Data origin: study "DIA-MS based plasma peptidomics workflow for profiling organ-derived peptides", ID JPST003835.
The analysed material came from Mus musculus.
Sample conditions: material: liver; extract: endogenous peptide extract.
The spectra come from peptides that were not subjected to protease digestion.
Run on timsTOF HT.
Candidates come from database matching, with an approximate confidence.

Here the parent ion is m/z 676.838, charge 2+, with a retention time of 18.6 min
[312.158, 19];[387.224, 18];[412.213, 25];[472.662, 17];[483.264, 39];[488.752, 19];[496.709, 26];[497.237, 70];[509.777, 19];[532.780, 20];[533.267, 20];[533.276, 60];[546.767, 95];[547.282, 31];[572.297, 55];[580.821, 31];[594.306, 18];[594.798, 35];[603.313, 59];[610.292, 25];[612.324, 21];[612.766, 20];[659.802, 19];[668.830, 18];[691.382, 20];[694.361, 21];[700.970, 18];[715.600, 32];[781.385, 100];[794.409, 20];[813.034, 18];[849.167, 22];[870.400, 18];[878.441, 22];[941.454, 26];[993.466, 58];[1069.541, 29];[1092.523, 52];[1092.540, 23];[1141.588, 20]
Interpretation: DPAKAPNSPDVLE (firm)
PTMs: none
Elemental formula: C58H93N15O22
Monoisotopic mass: 1351.6620 Da
Cleavages seen: 9 of 12
From protein: Argininosuccinate synthase (Ass1, P16460)
Residues the ladder does not order: D1-A3, P6-N7
Marked peaks:
572.297,y5
941.454,y9
1069.541,y10
412.213,b4
483.264,b5
694.361,b7
781.385,b8
878.441,b9
993.466,b10
497.237,b10^2
1092.540,b11
546.767,b11^2
603.313,b12^2
594.306,b12-H2O^2
594.798,b12-NH3^2
312.158,internal PDV